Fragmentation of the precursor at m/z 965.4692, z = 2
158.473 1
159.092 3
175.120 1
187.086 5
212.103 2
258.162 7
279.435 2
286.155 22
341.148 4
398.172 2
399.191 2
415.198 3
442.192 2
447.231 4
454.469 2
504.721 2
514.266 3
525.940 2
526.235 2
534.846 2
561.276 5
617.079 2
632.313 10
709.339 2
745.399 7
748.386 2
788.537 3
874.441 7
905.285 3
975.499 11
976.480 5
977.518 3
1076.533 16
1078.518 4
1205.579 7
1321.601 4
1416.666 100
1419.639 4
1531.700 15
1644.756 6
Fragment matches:
ion	m/z
y1	175.120
y4	447.231
y5	561.276
y6	632.313
y7	745.399
y8	874.441
y9	975.499
y10	1076.533
y11	1205.579
y13	1416.666
y14	1531.700
b2	286.155
b4	514.266
a2	258.162
internal-PN	212.103
internal-PNE	341.148
internal-WLD	415.198
internal-PNET	442.192
imm W	159.092
Peptide candidates:
- VWLDPNETTEIANANSR - 99%
Modified residues: none
Theoretical neutral mass: 1928.9228 Da
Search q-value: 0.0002
Source protein: Large ribosomal subunit protein eL19 (RPL19A, A0A1D8PK40)
Protein positions: 22-38
Residues whose order the peaks leave open: V1-W2, P5-N6, A14-S16

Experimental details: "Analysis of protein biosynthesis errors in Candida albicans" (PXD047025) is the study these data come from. This one is from Candida albicans. The study develops mass spectrometry and bioinformatics pipelines to detect low-level amino acid misincorporation across the Candida albicans proteome. It compares a wild-type strain with an engineered strain that misincorporates leucine at high levels at CUG codons. Each lysate was split into 8 gel fractions, and the fractions were reinjected using exclusion lists. Conditions of this sample: strain: T0; genotype: wild type; material: cells; medium: YPD; time: exponential phase (OD 1.0-1.5). The proteins were cleaved with trypsin. Measured on Q Exactive.